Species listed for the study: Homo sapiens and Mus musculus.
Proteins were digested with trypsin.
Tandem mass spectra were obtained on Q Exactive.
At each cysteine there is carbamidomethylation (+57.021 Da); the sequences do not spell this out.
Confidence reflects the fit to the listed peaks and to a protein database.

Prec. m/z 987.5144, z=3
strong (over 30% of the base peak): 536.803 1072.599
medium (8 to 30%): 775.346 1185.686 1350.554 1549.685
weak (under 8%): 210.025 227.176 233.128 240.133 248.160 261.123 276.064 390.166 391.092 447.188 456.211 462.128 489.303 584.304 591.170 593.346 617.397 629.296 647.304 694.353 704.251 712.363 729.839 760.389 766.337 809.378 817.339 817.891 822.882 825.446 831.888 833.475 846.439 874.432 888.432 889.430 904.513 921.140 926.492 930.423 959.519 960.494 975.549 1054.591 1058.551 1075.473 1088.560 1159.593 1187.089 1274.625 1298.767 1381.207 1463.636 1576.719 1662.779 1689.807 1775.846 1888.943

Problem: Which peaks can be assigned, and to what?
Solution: 248.160 y2 +TK, 489.303 y4 +QL, 617.397 y5 +K, 833.475 y7 +SE, 904.513 y8 +A, 975.549 y9 +A, 1072.599 y10 +P, 536.803 y10^2, 1185.686 y11 +I, 593.346 y11^2, 1298.767 y12 +L, 1381.207 y25^2, 921.140 y25^3, 846.439 b8, 959.519 b9 +L, 1088.560 b10 +E, 1159.593 b11 +A, 1274.625 b12 +D, 1549.685 b14 +CD, 775.346 b14^2, 1662.779 b15 +I, 831.888 b15^2, 1775.846 b16 +L, 888.432 b16^2, 1888.943 b17 +I, 1054.591 y10-18, 629.296 b6-17, 766.337 b14-18^2, 822.882 b15-18^2, 227.176 internal IL, 233.128 internal PY-28, 240.133 internal PAA, 261.123 internal PY, 276.064 internal DC, 390.166 internal PYE, 391.092 internal DCD, 447.188 internal PYEG, 456.211 internal PAASE, 462.128 internal ADCD, 584.304 internal PAASEK, 647.304 internal PYEGSI

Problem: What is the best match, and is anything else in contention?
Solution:
1. AKPYEGSILEADCDILIPAASEKQLTK - 99%